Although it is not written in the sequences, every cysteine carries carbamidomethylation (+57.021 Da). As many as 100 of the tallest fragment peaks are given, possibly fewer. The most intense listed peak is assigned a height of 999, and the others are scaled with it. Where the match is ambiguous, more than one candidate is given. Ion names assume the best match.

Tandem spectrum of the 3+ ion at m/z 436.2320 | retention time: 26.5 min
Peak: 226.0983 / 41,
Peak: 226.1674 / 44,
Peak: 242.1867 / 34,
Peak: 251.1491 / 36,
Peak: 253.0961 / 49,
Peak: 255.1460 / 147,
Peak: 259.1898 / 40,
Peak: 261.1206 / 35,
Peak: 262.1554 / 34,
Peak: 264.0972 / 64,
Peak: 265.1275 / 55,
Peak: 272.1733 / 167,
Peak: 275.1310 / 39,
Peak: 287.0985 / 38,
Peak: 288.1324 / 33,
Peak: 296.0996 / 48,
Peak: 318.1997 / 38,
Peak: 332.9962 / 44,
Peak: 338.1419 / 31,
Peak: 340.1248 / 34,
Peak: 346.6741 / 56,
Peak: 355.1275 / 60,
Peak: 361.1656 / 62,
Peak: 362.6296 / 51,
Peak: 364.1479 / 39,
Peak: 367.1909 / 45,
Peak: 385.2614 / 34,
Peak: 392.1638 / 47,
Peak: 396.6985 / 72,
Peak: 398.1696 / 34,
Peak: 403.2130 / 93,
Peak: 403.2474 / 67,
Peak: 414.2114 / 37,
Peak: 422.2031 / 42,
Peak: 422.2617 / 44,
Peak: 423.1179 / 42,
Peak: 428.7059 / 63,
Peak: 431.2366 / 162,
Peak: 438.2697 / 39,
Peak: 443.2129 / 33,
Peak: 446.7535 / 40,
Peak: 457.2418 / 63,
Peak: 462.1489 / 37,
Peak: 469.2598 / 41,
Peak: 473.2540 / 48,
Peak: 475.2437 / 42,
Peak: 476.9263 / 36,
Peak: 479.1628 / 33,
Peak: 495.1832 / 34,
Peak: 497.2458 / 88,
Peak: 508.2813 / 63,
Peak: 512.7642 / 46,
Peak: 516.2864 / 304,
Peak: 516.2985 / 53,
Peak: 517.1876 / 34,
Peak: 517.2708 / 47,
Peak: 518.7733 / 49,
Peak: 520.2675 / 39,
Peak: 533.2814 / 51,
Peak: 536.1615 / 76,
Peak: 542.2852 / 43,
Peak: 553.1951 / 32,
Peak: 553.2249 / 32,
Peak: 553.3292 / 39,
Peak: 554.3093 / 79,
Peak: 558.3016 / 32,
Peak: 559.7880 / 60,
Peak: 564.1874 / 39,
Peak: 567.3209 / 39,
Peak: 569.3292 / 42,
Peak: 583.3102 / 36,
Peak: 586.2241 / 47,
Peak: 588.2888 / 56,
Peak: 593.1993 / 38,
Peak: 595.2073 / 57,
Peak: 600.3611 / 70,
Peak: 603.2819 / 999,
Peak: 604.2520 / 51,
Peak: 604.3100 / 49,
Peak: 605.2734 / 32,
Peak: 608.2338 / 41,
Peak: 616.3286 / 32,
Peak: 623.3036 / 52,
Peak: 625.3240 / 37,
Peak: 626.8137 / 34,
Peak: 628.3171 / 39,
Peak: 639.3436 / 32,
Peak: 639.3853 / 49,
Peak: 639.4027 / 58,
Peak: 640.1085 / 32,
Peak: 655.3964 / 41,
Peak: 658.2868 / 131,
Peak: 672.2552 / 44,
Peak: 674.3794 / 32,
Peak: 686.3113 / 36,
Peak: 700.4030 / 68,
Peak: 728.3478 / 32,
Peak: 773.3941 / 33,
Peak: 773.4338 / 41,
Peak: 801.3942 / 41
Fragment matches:
- 255.1460: y2-NH3
- 272.1733: y2
- 403.2130: y3
- 403.2474: b4-H2O
- 508.2813: b5
- 516.2985: y4
- 559.7880: y10-H2O 2+
- 623.3036: b6
- 773.3941: b8-H2O
Candidate: AVLHSDPALMPR (prob. 90%)
Mods: none
Elemental formula: C57H95N17O16S
Monoisotopic mass: 1305.6863 Da
Mass error: -9.3 ppm
Bond coverage: 5 of 11
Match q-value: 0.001
Source protein: FAD dependent oxidoreductase (CCNA_02683, A0A0H3CB78)
Residues: 292-303
Taxon: Caulobacter vibrioides
Residues the ladder does not order: A1-S5, P7-A8, P11-R12

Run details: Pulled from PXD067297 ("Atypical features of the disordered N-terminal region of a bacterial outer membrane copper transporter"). The sample analysed here came from Caulobacter vibrioides NA1000. Conditions of this sample: strain: NA1000; medium: PYE. The proteins were cleaved with trypsin. MS/MS acquired on timsTOF Pro.